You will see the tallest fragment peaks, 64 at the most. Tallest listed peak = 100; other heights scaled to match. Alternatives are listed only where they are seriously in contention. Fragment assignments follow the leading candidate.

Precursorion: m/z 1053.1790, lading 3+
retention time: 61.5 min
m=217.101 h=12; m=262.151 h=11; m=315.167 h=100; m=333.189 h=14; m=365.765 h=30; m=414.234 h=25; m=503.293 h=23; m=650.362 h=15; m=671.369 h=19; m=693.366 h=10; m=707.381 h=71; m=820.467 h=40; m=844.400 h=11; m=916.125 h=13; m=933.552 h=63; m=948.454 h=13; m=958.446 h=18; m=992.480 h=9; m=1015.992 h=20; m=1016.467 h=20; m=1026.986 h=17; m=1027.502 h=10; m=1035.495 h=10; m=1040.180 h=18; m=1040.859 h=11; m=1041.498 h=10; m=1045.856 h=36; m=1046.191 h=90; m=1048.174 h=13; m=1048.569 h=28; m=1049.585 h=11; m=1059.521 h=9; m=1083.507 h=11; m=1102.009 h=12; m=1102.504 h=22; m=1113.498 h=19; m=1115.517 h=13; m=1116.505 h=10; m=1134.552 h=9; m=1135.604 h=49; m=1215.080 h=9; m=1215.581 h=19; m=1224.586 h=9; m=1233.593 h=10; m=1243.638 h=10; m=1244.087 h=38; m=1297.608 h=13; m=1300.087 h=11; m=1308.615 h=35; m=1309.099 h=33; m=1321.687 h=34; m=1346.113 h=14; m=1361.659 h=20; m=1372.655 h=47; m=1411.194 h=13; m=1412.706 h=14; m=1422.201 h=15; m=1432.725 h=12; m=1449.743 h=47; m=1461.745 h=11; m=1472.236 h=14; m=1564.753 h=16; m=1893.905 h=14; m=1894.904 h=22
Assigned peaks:
262.15	y2 +SR
333.19	y3 +A
503.29	y5 +AV
650.36	y6 +F
707.38	y7 +G
820.47	y8 +L
933.55	y9 +L
1048.57	y10 +D
1135.60	y11 +S
1321.69	y12 +W
1449.74	y13 +Q
958.45	y18++
1026.99	y19++ +H
1083.51	y20++ +I
1215.58	y22++ +YT
1244.09	y23++ +G
1308.62	y24++ +E
1372.66	y25++ +K
1422.20	y26++ +V
315.17	b3 +SQV
414.23	b4 +V
671.37	b6 +KE
1432.73	y13-NH3
1300.09	y24-NH3++
Plausible peptides:
* SQVVKEGYTIHGNTGDQWSDLLGFAVASR plus a sodium ion in place of a proton (+21.982 Da), site not determined (good, 90%)

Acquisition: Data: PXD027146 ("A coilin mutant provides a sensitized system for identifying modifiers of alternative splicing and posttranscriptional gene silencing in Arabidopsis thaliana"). Sample source (organism): Arabidopsis thaliana. The sample: strain: Col-0; material: seedlings; time: 2 weeks old. The digestion used trypsin. The instrument was Q Exactive, and the fragmentation method was HCD.